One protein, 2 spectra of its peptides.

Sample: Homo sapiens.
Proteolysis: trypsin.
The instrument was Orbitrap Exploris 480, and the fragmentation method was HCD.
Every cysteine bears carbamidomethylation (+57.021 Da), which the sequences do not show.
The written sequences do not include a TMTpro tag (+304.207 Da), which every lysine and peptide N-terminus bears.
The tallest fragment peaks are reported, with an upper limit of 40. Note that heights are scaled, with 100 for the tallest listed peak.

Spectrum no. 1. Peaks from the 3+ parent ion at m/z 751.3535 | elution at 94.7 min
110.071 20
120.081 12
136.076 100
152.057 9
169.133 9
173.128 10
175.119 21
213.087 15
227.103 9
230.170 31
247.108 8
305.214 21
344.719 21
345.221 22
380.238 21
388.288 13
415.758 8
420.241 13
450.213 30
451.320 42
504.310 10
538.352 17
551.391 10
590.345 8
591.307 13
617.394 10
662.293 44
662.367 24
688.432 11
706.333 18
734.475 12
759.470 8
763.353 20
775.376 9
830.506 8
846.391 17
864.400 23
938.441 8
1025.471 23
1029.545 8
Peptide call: DNGDGTYTVSYLPDMSGR
Certainty: secure, 99%
Runners-up: none in contention
Fragment annotation: Imm-Y at 136.076, y1 at 175.119, internal PD at 213.087, whole tag at 305.214, b1 at 420.241, y4 at 450.213, b3 at 591.307, y6 at 662.293, b4 at 706.333, b5 at 763.353, y7 at 775.376, b6-H2O at 846.391, b6 at 864.400, y8 at 938.441, y9 at 1025.471

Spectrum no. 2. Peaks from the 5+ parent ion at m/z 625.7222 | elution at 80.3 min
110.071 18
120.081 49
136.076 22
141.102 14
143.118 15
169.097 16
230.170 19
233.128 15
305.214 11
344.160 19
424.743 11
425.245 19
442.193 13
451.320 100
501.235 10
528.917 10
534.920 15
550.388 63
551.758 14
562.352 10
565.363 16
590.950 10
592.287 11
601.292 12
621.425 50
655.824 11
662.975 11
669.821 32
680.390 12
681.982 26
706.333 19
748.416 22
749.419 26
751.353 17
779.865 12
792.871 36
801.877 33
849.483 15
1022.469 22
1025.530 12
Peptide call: DNGDGTHTVHYTPATDGPYTVAVK
Certainty: secure, 99%
Runners-up: none in contention
Fragment annotation: Imm-H at 110.071, Imm-Y at 136.076, internal PA-CO at 141.102, internal PA at 169.097, whole tag at 305.214, internal PATDG at 442.193, y1 at 451.320, b7^2 at 501.235, b12^3 at 534.920, y2 at 550.388, b8^2 at 551.758, b14^3 at 590.950, b9-H2O^2 at 592.287, b9^2 at 601.292, y3 at 621.425, b16^3 at 662.975, b10^2 at 669.821, b17^3 at 681.982, b4 at 706.333, b11^2 at 751.353, b12-H2O^2 at 792.871, b12^2 at 801.877, b17^2 at 1022.469

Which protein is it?
Filamin-C (FLNC, Q14315).